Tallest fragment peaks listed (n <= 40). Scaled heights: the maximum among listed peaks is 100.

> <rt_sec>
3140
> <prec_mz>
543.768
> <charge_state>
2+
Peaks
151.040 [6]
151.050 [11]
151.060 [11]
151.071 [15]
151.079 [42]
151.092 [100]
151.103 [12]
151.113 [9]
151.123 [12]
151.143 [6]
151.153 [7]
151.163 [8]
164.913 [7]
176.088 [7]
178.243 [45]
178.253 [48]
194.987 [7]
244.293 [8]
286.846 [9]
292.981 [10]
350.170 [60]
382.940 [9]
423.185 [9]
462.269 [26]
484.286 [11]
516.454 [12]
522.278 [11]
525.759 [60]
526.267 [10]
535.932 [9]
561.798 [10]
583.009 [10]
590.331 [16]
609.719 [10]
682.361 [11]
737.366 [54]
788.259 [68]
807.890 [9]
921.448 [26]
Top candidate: KYGIQM[Oxidation]PSF (high)
Modifications: oxidation on M6
Molecular formula: C50H75N11O14S
Monoisotopic mass: 1085.5216 Da
Bonds covered: 4 of 8
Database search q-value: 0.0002
Protein match: Ras GTPase-activating-like protein IQGAP2 (IQGAP2, Q13576)
Taxon: Homo sapiens
Precursor neutral mass: 1085.521 Da
Stretches of unproven order: K1-I4, P7-S8
Peak labels: y3 = 350.170, b6 = 737.366, b4 = 462.269, b8 = 921.448, b5 = 590.331

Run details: Source species: Homo sapiens. Sample details: material: CD34-enriched hematopoietic progenitor cells from mobilized blood; clinical group: benign (no hematological malignancy); extract: HLA class I peptides (W6/32 immunoaffinity); method: nano-LC-MS/MS, Orbitrap Fusion Lumos, CID, positive. The samples were not digested with a protease. The fragments were produced by CID.